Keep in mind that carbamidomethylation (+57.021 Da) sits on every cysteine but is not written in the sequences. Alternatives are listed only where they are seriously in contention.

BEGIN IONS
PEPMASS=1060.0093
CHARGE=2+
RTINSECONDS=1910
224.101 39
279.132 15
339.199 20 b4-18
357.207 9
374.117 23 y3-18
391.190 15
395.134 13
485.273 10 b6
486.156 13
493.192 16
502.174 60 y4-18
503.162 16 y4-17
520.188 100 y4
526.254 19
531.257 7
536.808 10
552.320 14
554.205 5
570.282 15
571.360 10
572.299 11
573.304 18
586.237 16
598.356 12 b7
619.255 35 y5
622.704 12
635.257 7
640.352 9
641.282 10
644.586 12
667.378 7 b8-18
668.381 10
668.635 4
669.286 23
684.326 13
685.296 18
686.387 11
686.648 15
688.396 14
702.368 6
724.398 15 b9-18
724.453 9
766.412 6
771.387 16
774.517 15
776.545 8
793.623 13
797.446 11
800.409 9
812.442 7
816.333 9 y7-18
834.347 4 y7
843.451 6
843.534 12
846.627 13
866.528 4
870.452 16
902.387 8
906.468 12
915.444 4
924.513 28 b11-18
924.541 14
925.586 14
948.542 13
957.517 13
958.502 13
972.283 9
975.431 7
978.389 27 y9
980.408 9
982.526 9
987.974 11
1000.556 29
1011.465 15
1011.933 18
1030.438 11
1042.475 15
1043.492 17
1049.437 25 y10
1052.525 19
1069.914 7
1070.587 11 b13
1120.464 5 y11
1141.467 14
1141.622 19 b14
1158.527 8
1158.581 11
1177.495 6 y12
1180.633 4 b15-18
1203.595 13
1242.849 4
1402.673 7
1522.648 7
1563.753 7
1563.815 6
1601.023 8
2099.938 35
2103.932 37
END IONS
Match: VVASGALSGSLGAAGSTNVQDEE - 0.90
Precursor error: -1.7 ppm; Explained intensity: 31%; Bond coverage: 9 of 22; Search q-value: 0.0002; Taxon: Caulobacter vibrioides; Cleavage: one end was not made by the enzyme; Residues the ladder does not order: V1-A6, S8-L11, G15-S16, T17-N18, Q20-E23

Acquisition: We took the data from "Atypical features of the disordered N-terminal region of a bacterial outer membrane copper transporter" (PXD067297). Organism(s): Caulobacter vibrioides NA1000. Digestion was done with trypsin. The measurements were made on timsTOF Pro.